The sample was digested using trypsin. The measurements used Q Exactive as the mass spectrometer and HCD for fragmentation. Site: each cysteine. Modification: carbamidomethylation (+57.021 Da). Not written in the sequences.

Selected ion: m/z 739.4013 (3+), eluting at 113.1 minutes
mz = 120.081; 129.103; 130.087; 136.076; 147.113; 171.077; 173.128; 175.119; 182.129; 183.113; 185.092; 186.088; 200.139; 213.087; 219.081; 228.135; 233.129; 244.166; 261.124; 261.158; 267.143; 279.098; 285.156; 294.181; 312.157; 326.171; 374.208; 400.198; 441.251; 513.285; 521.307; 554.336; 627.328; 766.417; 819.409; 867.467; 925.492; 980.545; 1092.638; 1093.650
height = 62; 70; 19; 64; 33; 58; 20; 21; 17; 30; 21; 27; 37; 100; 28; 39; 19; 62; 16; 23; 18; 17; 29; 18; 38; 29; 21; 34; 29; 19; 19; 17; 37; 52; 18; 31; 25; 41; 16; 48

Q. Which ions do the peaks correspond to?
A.
- 147.113: y1
- 294.181: y2
- 441.251: y3
- 554.336: y4
- 766.417: y6
- 867.467: y7
- 980.545: y8
- 400.198: b3
- 513.285: b4
- 627.328: b5
- 925.492: b8
- 129.103: y1-H2O
- 130.087: y1-NH3
- 285.156: internal NIG
- 312.157: internal PDV
- 326.171: internal PDI
- 120.081: F immonium
- 136.076: Y immonium

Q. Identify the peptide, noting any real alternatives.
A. VYHLNIGQPDVLTPDIFFK, probability 90%

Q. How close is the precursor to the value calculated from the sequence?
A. The mass error is +6.5 ppm, as the calculated m/z is 739.3965.

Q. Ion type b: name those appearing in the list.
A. b3, b4, b5 and b8.

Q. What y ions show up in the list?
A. y1, y2, y3, y4, y6, y7 and y8.

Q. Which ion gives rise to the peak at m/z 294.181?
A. At m/z 294.181: y2, corresponding to the last 2 residues (FK), charge 1+.